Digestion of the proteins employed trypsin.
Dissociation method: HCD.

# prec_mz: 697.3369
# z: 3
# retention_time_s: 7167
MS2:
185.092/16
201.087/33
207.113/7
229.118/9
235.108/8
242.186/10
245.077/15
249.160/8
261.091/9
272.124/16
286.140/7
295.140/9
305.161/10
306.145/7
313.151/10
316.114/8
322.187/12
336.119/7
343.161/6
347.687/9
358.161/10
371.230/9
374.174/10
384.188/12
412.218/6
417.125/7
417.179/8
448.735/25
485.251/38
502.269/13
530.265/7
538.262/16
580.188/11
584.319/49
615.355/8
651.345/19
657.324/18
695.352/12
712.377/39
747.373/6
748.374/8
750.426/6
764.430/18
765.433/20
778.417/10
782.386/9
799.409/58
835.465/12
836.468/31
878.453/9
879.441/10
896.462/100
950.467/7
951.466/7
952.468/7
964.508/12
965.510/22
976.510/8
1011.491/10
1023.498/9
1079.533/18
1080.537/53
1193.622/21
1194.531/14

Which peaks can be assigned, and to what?
y2 +FR (322.187); y3 +Y (485.251); y4 +V (584.319); y5 +Q (712.377); y6 +S (799.409); y7 +P (896.462); y7 2+ (448.735); y8 +D (1011.491); b2 +LK (242.186); b3 +E (371.230); b4 +M (502.269); b5 +L (615.355); b6 +Y (778.417); b8 +GD (950.467); b10 +ED (1194.531); y2-NH3 (305.161); y5-NH3 (695.352); y6-NH3 (782.386); y7-H2O (878.453); y7-NH3 (879.441); a6 (750.426); int. PS (185.092); int. DE (245.077); int. EM (261.091); int. PSQ-H2O (295.140); int. PSQ (313.151); int. YGD (336.119); int. EML (374.174); int. PSQV (412.218); int. GDED (417.125); int. QVYF (538.262); b8 isotope (951.466); b8 2nd isotope (952.468)

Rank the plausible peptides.
1) LKEMLYGDEDPSQVYFR (prob. 99%)

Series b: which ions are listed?
b2, b3, b4, b5, b6, b8 and b10.

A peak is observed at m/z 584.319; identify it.
That peak, m/z 584.319, is y4: the last 4 residues (VYFR), charge 1+.

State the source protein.
arsenite-transporting ATPase (CT2070, Q8KAT5), residues 301 to 317.